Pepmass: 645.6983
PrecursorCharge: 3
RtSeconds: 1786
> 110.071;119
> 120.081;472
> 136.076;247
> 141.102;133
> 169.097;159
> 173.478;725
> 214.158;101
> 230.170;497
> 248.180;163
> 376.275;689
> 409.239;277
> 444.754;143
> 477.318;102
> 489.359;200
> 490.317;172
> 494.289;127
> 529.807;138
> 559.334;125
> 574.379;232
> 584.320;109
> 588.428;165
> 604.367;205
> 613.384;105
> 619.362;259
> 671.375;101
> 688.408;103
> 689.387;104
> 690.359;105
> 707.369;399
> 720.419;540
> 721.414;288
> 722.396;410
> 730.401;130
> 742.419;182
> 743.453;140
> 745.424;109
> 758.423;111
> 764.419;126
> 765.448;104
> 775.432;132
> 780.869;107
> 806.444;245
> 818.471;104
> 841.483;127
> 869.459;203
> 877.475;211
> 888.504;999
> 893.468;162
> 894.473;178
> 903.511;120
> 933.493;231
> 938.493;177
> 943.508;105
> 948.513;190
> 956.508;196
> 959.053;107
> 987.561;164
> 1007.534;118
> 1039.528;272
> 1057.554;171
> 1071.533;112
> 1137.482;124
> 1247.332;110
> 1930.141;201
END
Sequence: [TMT6plex]-LYVDPAVAAVCNNK[TMT6plex]
Estimated probability: 99%
Close rivals: n/a
PTMs: a TMT 6/10/11-plex tag on the N-terminus and a TMT 6/10/11-plex tag on K14
Molecular formula: C81[13C]8H145N19[15N]2O24S
Precursor error: +1.5 ppm
Taxon: Chlamydomonas reinhardtii
Measured neutral mass: 1934.073 Da
Order not shown by the fragments: L1-D4, P5-A6
Labelled peaks: 136.076 Y immonium | 230.170 intact tag | 376.275 y1 | 490.317 y2 | 604.367 y3 | 707.369 y4 | 720.419 b4 | 806.444 y5 | 877.475 y6 | 888.504 b6 | 948.513 y7 | 987.561 b7

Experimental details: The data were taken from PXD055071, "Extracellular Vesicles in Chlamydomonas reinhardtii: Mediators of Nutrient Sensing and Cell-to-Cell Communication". The sample was prepared from Chlamydomonas reinhardtii. Sample conditions: material: extracellular vesicles from culture medium. The digesting enzyme was trypsin. Setup: Orbitrap Fusion, HCD.